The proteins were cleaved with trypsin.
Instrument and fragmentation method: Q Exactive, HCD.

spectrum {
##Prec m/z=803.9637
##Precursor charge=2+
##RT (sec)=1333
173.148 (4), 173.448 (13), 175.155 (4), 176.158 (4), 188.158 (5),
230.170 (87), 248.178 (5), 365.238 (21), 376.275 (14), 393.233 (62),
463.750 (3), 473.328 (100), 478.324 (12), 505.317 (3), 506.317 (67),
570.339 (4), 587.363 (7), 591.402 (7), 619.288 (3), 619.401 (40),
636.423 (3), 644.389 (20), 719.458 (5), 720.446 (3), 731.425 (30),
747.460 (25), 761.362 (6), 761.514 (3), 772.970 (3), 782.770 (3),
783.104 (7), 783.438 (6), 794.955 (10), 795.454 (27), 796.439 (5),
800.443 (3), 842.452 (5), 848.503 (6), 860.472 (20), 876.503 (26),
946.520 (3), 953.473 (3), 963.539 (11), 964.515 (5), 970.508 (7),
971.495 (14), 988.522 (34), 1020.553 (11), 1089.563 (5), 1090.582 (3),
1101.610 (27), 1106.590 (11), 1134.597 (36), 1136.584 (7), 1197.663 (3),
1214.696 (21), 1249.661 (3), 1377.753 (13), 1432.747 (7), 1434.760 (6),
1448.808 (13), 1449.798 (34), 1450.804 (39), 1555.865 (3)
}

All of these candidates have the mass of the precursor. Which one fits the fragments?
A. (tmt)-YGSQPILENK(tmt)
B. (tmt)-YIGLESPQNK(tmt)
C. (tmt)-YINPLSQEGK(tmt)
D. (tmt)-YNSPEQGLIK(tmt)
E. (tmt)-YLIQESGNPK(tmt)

E, peptide (tmt)-YLIQESGNPK(tmt).

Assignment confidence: secure, 99%
Fragment ions:
y2: 473.328
whole tag: 230.170
b2: 506.317
b1: 393.233
b3: 619.401
b8: 1134.597
y7: 988.522
y5: 731.425
y8: 1101.610
p-NH3^2: 795.454
b5: 876.503
b4: 747.460
y9: 1214.696
a1: 365.238
y6: 860.472
y4: 644.389
y7-NH3: 971.495
y1: 376.275
a2: 478.324
b7: 1020.553
b6: 963.539
p-H2O^2: 794.955
y7-H2O: 970.508
a3: 591.402
a5: 848.503
y6-H2O: 842.452
y3-NH3: 570.339
y9-NH3: 1197.663